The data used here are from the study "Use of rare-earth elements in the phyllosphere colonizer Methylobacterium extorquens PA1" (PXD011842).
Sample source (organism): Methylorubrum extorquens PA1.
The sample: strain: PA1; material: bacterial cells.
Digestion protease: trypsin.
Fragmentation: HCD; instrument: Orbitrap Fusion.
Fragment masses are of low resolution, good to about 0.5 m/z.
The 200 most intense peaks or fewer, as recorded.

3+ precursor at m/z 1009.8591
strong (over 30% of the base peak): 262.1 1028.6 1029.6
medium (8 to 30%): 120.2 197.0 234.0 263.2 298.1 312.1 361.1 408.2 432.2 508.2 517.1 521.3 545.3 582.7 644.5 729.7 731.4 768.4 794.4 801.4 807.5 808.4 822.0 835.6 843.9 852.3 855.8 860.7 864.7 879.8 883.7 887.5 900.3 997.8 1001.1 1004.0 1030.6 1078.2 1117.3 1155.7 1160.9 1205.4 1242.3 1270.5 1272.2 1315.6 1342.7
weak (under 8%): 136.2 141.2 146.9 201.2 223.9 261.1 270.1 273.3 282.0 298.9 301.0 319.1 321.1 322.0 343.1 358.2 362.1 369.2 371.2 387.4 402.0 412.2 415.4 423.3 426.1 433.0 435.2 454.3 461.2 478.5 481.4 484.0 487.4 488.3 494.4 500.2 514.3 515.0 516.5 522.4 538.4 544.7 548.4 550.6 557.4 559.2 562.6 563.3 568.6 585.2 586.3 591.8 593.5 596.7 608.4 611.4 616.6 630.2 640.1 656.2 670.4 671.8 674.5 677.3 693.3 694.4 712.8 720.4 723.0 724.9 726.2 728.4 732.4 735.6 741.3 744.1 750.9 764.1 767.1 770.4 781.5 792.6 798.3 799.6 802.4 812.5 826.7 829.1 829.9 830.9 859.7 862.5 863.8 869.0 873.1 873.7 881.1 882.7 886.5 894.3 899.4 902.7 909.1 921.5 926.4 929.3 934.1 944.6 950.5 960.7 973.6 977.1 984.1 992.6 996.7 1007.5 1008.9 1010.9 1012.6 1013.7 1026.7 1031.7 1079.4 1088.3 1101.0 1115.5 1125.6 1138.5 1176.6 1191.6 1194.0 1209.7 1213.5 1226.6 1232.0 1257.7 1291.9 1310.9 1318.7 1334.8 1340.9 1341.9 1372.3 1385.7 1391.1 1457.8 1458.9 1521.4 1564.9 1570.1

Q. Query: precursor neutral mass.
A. 3026.555 Da, which is the difference m/z − 1.00728 multiplied by 3.

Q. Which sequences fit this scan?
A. NFVAIGLNYADHAAETGAAIPAEPIIFNK
P(correct): 99%

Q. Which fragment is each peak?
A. 120.2 -> imm(F), 234.0 -> a(2), 262.1 -> b(2), 361.1 -> b(3), 362.1 -> b(3)+i, 408.2 -> y(3), 432.2 -> b(4), 521.3 -> y(4), 522.4 -> y(4)+i, 545.3 -> b(5), 729.7 -> b(14)²⁺, 731.4 -> y(6), 732.4 -> y(6)+i, 835.6 -> b(16)-H2O²⁺, 860.7 -> y(7) or y(25)-NH3³⁺, 992.6 -> b(9), 1004.0 -> precursor-H2O³⁺, 1028.6 -> y(9), 1029.6 -> y(9)+i, 1242.3 -> y(24)²⁺, 1315.6 -> b(12)

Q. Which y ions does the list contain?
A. y3, y4, y6, y9 and y24.

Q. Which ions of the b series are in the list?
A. b2, b3, b4, b5, b9, b12 and b14.